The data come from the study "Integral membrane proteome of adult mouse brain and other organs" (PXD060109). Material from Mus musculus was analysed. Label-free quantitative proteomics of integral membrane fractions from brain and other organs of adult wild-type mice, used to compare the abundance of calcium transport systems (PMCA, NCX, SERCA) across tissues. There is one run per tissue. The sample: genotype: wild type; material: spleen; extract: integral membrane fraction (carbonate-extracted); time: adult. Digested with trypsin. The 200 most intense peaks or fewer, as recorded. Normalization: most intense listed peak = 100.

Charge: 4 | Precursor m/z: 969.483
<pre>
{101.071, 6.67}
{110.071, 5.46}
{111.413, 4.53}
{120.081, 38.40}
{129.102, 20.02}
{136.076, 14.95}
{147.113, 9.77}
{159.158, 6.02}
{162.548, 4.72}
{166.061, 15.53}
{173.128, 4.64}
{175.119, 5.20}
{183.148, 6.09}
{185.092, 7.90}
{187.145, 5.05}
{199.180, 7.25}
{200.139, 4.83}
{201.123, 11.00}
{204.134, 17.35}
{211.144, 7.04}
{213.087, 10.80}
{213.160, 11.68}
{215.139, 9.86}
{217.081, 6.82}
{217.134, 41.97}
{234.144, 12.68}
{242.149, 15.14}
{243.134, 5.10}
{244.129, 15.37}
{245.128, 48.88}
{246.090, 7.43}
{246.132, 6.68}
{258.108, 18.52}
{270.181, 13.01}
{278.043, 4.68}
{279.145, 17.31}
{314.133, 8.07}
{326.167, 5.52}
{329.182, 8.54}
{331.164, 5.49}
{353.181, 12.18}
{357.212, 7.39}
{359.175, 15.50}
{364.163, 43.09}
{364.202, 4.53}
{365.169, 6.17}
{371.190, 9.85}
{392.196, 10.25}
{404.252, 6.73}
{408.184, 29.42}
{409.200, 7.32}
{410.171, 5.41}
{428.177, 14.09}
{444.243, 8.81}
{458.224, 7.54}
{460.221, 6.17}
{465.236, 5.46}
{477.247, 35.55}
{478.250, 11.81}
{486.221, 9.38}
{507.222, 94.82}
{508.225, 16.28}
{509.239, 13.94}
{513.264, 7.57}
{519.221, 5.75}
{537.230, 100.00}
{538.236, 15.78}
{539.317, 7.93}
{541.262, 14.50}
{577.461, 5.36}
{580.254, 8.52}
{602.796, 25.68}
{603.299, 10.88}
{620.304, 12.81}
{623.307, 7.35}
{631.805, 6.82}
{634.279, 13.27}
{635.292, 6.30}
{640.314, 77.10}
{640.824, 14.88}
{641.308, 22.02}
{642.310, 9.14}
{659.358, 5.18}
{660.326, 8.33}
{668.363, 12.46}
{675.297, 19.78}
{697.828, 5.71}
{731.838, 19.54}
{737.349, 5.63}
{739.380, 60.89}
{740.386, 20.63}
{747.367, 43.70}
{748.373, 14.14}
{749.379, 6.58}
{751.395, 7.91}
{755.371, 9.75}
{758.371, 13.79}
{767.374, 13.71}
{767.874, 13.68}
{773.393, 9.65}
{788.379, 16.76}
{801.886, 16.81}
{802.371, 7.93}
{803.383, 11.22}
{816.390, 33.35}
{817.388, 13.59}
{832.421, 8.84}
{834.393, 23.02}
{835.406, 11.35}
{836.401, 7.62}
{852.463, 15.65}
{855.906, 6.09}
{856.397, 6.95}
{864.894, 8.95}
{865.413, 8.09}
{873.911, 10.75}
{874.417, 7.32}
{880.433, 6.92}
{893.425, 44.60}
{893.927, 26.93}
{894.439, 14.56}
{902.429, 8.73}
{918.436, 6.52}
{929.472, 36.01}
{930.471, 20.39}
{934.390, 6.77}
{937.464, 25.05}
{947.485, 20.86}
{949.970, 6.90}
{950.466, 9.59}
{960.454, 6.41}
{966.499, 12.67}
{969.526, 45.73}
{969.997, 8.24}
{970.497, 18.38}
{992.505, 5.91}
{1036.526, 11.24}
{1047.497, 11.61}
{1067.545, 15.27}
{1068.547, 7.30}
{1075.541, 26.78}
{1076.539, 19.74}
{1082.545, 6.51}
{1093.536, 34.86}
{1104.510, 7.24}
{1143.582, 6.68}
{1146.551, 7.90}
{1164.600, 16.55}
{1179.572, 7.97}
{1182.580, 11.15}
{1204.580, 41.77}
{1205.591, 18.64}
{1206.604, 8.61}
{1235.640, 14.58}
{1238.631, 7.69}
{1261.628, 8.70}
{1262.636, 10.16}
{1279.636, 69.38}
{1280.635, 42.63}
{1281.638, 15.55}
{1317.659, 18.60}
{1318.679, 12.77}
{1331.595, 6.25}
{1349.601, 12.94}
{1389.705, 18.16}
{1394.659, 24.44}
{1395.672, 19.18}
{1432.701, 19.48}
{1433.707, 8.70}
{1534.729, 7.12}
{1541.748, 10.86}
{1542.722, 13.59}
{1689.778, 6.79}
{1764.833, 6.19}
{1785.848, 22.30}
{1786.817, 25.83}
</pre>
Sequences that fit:
1) [+27.9949]-HLEEPLSLQELDTSSGVLLPFFDPDTNIVYLC[+57.0215]GK (moderate)
Measured neutral mass: 3873.903 Da
Fragment matches: 147.113 -> y1, 204.134 -> y2, 364.163 -> y3, 477.247 -> y4, 640.314 -> y5, 739.380 -> y6, 852.463 -> y7, 966.499 -> y8, 1067.545 -> y9, 1182.580 -> y10, 1279.636 -> y11, 1394.659 -> y12, 697.828 -> y12 2+, 1785.848 -> y15, 893.425 -> y15 2+, 949.970 -> y16 2+, 166.061 -> b1, 279.145 -> b2, 408.184 -> b3, 537.230 -> b4, 634.279 -> b5, 747.367 -> b6, 834.393 -> b7, 947.485 -> b8, 1075.541 -> b9, 1204.580 -> b10, 602.796 -> b10 2+, 1317.659 -> b11, 1432.701 -> b12, 767.374 -> b13 2+, 1764.833 -> b16, 129.102 -> y1-H2O, 460.221 -> y4-NH3, 1261.628 -> y11-H2O, 631.805 -> y11-NH3 2+, 519.221 -> b4-H2O, 816.390 -> b7-H2O, 929.472 -> b8-H2O, 465.236 -> b8-H2O 2+, 758.371 -> b13-H2O 2+, 801.886 -> b14-H2O 2+, 802.371 -> b14-NH3 2+, 1689.778 -> b15-H2O, 873.911 -> b16-H2O 2+, 1036.526 -> b19-H2O 2+, 173.128 -> internal-LS-CO, 183.148 -> internal-PL-CO, 185.092 -> internal-DP-CO, 201.123 -> internal-LS, 211.144 -> internal-PL, 213.087 -> internal-DP, 213.160 -> internal-VL, 215.139 -> internal-LE-CO, 217.081 -> internal-DT, 217.134 -> internal-PF-CO, 242.149 -> internal-LQ, 243.134 -> internal-LE, 244.129 -> internal-SGV, 245.128 -> internal-PF, 258.108 -> internal-QE, 270.181 -> internal-GVL, 314.133 -> internal-PDT, 329.182 -> internal-SLQ, 353.181 -> internal-LQE-H2O, 357.212 -> internal-SGVL, 371.190 -> internal-LQE, 392.196 -> internal-PFF, 410.171 -> internal-FFD, 428.177 -> internal-PDTN, 458.224 -> internal-SLQE, 486.221 -> internal-QELD, 507.222 -> internal-PFFD, 539.317 -> internal-PLSLQ, 541.262 -> internal-PDTNI, 668.363 -> internal-PLSLQE, 101.071 -> Imm-Q, 110.071 -> Imm-H, 120.081 -> Imm-F, 136.076 -> Imm-Y, 246.132 -> internal-PF M+1, 365.169 -> y3 M+1, 478.250 -> y4 M+1, 508.225 -> internal-PFFD M+1, 538.236 -> b4 M+1, 603.299 -> b10 2+ M+1, 740.386 -> y6 M+1, 748.373 -> b6 M+1, 749.379 -> b6 M+2, 767.874 -> b13 2+ M+1, 817.388 -> b7-H2O M+1, 874.417 -> b16-H2O 2+ M+1, 893.927 -> y15 2+ M+1, 930.471 -> b8-H2O M+1, 950.466 -> y16 2+ M+1, 1068.547 -> y9 M+1, 1076.539 -> b9 M+1, 1205.591 -> b10 M+1, 1206.604 -> b10 M+2, 1262.636 -> y11-H2O M+1, 1280.635 -> y11 M+1, 1281.638 -> y11 M+2, 1395.672 -> y12 M+1, 1433.707 -> b12 M+1